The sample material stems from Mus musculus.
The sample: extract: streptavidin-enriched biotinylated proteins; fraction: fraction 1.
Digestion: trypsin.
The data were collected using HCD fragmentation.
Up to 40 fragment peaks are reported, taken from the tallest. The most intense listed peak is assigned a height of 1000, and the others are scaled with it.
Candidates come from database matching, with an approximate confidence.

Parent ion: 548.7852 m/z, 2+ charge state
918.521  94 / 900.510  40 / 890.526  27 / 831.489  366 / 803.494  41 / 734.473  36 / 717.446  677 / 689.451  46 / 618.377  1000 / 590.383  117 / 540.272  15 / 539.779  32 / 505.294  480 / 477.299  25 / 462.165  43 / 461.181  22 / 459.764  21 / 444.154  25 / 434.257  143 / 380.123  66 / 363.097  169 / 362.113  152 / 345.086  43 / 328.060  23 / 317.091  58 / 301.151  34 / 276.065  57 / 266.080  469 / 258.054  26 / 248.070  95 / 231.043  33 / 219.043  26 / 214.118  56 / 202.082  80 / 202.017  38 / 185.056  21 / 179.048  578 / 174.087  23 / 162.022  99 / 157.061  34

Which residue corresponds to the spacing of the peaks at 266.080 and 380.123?
The gap equals 114.043 and corresponds to asparagine (N), which has a residue mass of 114.043.

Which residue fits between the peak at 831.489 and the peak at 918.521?
Observed 87.032, residue mass 87.032, matched to serine (S).

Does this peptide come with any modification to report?
Yes, it carries a TMTpro tag on the N-terminus and carbamidomethylation on C7.

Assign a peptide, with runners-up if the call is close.
[+304.2071]-EAIVNSC[+57.0215]
Assignment confidence: high

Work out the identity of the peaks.
179.05 (y1 +C[+57.0215]) | 266.08 (y2 +S) | 380.12 (y3 +N) | 434.26 (b1 +[+304.2071]-E) | 505.29 (b2 +A) | 618.38 (b3 +I) | 717.45 (b4 +V) | 831.49 (b5 +N) | 918.52 (b6 +S) | 248.07 (y2-H2O) | 362.11 (y3-H2O) | 363.10 (y3-NH3) | 461.18 (y4-H2O) | 462.17 (y4-NH3) | 900.51 (b6-H2O) | 477.30 (a2) | 590.38 (a3) | 689.45 (a4) | 803.49 (a5) | 890.53 (a6) | 539.78 (prec-H2O^2+) | 540.27 (prec-NH3^2+) | 174.09 (internal NS-CO) | 202.08 (internal NS) | 214.12 (internal VN) | 301.15 (internal VNS)

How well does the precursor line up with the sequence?
Theoretical m/z 548.7850; mass error +0.3 ppm.